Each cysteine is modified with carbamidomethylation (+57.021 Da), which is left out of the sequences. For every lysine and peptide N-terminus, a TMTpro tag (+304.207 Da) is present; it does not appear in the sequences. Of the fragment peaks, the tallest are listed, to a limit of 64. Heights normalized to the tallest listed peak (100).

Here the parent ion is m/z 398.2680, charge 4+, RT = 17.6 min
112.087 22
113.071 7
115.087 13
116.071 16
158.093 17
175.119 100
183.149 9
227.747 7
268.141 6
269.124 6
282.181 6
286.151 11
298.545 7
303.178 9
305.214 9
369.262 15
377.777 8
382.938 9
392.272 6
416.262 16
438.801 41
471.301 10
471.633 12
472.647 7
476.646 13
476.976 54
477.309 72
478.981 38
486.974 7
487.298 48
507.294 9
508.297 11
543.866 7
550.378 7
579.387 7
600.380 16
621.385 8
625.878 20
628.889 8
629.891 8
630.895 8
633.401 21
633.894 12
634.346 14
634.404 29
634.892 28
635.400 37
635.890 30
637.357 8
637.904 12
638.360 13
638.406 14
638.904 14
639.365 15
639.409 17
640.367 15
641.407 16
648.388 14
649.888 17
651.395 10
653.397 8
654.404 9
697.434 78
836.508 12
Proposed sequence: KRPLALQR
Match probability: 99%
Close rivals: nothing close
Mods: only the fixed ones
Molecular formula: C59[13C]14H130N18[15N]4O16
Calculated monoisotopic mass: 1589.0386 Da
Share of listed intensity explained: 38%
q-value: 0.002
From protein: U3 small nucleolar RNA-interacting protein 2 (RRP9, O43818)
Organism: Homo sapiens
Observed mass: 1589.043 Da
Residues the ladder does not order: none
Peak identities: 112.087 (imm. R-NH3); 158.093 (y1-NH3); 175.119 (y1); 282.181 (internal PLA); 286.151 (y2-NH3); 298.545 (b2+++); 303.178 (y2); 305.214 (intact tag); 369.262 (b1++); 392.272 (b5+++); 416.262 (y3); 438.801 (b2-NH3++); 472.647 (b7+++); 487.298 (y4); 543.866 (b4-NH3++); 579.387 (b5-NH3++); 600.380 (y5); 697.434 (y6); 836.508 (y7-NH3)

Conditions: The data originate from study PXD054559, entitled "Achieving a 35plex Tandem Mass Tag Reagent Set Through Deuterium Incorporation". The sample derives from Homo sapiens. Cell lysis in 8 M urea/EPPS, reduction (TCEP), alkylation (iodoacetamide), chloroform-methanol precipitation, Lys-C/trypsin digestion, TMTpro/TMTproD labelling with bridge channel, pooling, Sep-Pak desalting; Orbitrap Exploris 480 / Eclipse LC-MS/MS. The sample: material: cells. The peptides come from proteins digested with trypsin. Fragmentation technique: HCD.